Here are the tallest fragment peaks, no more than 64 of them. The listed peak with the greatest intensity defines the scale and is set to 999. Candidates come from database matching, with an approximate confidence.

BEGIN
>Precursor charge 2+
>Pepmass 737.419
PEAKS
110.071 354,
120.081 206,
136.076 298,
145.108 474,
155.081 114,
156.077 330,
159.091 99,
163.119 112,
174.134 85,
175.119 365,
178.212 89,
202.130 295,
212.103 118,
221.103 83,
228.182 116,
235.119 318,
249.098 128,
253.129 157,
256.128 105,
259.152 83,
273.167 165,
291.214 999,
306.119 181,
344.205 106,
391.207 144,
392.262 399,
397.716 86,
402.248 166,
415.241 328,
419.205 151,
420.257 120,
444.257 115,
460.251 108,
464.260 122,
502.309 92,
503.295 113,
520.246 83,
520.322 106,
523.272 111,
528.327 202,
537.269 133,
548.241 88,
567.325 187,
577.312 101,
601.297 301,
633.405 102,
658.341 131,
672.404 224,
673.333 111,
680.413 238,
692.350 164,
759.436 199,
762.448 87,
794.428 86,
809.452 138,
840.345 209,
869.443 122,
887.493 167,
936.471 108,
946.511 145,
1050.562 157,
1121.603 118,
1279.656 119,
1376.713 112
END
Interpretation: (itraq4)-QAALHELFEK(itraq4) (high, 99%)
Mods: an iTRAQ 4-plex tag on the N-terminus and an iTRAQ 4-plex tag on K10
Monoisotopic mass: 1472.8231 Da
Explained intensity: 35%
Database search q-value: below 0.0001
Protein's organism: Mus musculus
Identified fragments: 291.214 y1; 420.257 y2; 567.325 y3; 680.413 y4; 809.452 y5; 946.511 y6; 273.167 b1; 344.205 b2; 415.241 b3; 528.327 b4; 794.428 b6; 397.716 b6^2+; 402.248 y2-18; 110.071 imm H; 120.081 imm F; 145.108 intact tag

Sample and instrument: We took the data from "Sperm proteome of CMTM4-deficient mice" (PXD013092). Organism: Mus musculus. Conditions of this sample: material: sperm; itraq mix: Cmtm4 knockout and wild type. Proteolysis was carried out with trypsin. The mass spectrometer used for acquisition was Q Exactive.